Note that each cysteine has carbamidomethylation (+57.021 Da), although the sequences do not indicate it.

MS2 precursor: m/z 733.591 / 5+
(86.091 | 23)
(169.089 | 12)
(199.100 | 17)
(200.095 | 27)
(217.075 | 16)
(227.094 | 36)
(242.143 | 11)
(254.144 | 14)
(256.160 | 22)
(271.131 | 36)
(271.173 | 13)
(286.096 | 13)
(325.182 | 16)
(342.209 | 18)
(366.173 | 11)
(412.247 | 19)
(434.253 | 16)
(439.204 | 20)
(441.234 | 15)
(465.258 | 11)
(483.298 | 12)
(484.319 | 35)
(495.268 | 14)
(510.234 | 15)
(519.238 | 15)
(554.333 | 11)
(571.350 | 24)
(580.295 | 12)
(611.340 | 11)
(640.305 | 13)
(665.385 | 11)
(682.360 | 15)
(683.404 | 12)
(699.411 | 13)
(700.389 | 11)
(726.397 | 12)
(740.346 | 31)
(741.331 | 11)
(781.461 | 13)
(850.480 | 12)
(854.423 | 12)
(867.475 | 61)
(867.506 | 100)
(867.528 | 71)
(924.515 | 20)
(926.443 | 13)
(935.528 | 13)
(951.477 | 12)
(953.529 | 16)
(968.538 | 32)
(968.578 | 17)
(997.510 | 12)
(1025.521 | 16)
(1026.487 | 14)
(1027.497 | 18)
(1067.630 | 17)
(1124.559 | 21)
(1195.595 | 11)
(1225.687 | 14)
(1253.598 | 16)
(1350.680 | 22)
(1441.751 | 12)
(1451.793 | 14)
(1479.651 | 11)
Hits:
  AQAVLQAVTAVQTANTPLSGTTVSESAVTPAQSPVLR [very likely]
Modifications: none
Elemental formula: C157H267N45O55
Calculated mass: 3662.9479 Da
Intensity explained: 30%
Backbone bonds with an ion: 12 of 36
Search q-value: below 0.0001
From protein: Polypyrimidine tract-binding protein 2 (PTBP2, Q9UKA9)
Organism: Homo sapiens
Measured neutral mass: 3662.919 Da
Residues the ladder does not order: A1-L5, A7-V8, T9-A10, V11-V23, S24-E25, S26-A27, P30-A31, P34-R37
Peak identities: {"y2-NH3": 271.173, "y8++": 434.253, "b5": 483.298, "y4": 484.319, "y5-NH3": 554.333, "y5": 571.350, "b6": 611.340, "y6": 699.411, "b8": 781.461, "y8-NH3": 850.480, "y8": 867.506, "b10-H2O": 935.528, "b10": 953.529, "y9": 968.538, "y10": 1067.630, "y12": 1225.687, "y14": 1441.751}

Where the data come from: The sample derives from Homo sapiens. The peptides result from digestion with trypsin. Measured on TripleTOF 5600.